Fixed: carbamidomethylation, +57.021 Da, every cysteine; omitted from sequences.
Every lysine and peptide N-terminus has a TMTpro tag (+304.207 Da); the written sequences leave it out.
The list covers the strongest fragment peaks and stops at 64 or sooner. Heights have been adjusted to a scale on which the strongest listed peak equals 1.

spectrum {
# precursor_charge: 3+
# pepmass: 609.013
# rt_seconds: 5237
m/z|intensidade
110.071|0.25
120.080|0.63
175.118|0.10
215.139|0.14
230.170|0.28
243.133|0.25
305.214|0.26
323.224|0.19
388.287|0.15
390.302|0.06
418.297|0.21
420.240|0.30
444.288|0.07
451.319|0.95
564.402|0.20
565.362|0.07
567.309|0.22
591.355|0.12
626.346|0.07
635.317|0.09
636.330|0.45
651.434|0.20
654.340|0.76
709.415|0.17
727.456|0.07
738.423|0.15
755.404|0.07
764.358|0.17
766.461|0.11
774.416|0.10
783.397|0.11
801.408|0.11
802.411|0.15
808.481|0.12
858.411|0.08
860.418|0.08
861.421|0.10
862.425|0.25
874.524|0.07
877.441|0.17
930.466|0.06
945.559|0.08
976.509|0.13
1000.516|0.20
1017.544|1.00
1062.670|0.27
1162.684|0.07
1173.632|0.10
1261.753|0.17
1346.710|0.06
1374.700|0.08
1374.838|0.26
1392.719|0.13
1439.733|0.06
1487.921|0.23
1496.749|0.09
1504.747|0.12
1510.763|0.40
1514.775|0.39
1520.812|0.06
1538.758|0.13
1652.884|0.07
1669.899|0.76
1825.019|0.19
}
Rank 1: RFFFDVGSNK
Reliability: 0.99
Mods: only the fixed ones | Formula: C73[13C]14H131N17[15N]4O21 | Calculated monoisotopic mass: 1824.0179 Da | Share of listed intensity explained: 32% | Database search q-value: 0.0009 | Protein's organism: Mus musculus | Observed mass: 1824.017 Da
Annotation:
451.32,y1
565.36,y2
709.42,y4
808.48,y5
1017.54,b5
1173.63,b7
1374.70,b9
1346.71,y9-H2O
591.36,b2-NH3
738.42,b3-NH3
1000.52,b5-NH3
727.46,a3
1825.02,parent
120.08,F immonium
305.21,tag ion

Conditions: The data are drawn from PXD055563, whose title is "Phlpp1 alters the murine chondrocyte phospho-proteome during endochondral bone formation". Derived from Mus musculus. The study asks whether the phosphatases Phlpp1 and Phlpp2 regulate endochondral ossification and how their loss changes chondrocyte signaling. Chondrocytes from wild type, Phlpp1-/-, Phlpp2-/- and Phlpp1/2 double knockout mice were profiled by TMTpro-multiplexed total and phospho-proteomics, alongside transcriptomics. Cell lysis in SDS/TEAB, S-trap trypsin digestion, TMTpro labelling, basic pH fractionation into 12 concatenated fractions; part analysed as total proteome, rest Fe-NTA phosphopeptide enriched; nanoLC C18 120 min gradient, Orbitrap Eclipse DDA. Conditions of this sample: material: chondrocytes; extract: total protein (unenriched); fraction: 12. Digestion was done with trypsin.